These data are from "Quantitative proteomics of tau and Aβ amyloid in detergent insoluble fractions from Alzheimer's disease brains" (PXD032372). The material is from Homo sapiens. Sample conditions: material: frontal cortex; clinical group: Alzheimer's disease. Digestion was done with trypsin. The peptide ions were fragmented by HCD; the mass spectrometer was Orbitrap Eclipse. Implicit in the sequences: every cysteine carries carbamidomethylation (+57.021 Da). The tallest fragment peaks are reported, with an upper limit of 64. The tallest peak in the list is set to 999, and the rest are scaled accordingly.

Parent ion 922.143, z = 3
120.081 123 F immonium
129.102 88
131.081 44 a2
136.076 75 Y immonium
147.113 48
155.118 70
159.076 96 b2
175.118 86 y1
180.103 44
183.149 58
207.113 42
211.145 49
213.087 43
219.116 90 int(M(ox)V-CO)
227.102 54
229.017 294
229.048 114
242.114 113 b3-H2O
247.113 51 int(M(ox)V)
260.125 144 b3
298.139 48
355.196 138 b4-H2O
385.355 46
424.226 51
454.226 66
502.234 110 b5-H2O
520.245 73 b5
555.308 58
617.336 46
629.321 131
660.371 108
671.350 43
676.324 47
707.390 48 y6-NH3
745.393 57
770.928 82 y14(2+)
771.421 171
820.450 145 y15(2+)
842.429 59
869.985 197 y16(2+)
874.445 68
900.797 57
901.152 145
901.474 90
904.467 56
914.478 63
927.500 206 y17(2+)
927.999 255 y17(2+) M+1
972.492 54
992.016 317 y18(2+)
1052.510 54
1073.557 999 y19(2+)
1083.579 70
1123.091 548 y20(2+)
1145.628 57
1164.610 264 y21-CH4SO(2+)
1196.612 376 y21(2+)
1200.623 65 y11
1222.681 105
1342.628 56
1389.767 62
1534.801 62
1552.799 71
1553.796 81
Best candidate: SATLM(ox)VYEDVVQIVSGFQGARPQPR (99%)
Theoretical neutral mass: 2763.4014 Da; Explained intensity: 61%; Bond coverage: 12 of 24; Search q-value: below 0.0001; Species: Homo sapiens; Neutral mass: 2763.407 Da